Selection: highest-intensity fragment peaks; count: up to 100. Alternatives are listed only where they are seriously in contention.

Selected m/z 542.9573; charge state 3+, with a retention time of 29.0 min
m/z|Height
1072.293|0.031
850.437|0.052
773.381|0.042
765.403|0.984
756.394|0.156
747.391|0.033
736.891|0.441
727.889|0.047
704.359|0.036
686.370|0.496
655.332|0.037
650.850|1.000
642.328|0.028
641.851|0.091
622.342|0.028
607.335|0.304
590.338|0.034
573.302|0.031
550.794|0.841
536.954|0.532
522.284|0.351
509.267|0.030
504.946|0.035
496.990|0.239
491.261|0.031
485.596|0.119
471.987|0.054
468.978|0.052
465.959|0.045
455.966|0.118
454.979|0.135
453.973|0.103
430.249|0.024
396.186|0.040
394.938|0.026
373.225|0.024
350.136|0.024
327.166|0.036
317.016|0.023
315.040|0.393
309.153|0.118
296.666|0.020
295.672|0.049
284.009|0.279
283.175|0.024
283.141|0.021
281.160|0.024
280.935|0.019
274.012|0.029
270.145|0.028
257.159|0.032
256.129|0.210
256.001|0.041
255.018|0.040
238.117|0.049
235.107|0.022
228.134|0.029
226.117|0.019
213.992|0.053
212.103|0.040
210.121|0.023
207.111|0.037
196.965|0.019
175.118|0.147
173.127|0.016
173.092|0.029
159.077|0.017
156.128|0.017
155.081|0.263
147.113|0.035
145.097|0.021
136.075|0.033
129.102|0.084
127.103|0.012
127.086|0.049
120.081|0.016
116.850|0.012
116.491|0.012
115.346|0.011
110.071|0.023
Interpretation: PGTASLGPGVAETGTRR
P(correct): 0.99
Other candidates: n/a
Modified residues: none
Elemental formula: C67H115N23O24
Explained intensity: 70%
Bonds covered: 9 of 16
Protein: Scaffold attachment factor B2 (SAFB2, Q14151)
Residues: 13-29
Assignments: 127.086 [a2] | 145.097 [int TA-CO] | 155.081 [b2] | 159.077 [int GT] | 173.092 [int TA] | 175.118 [y1] | 212.103 [int GPG] | 228.134 [a3] | 238.117 [b3-H2O] | 256.129 [b3] | 295.672 [y5(2+)] | 309.153 [b4-H2O] | 327.166 [b4] | 396.186 [b5-H2O] | 509.267 [b6-H2O] | 522.284 [y10(2+)] | 536.954 [parent-H2O(3+)] | 550.794 [y11(2+)] | 590.338 [y5] | 607.335 [y12(2+)] | 641.851 [y13-H2O(2+)] | 650.850 [y13(2+)] | 686.370 [y14(2+)] | 727.889 [y15-H2O(2+)] | 736.891 [y15(2+)] | 756.394 [y16-H2O(2+)] | 765.403 [y16(2+)]

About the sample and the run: Species sampled: Homo sapiens. The peptide ions were fragmented by HCD.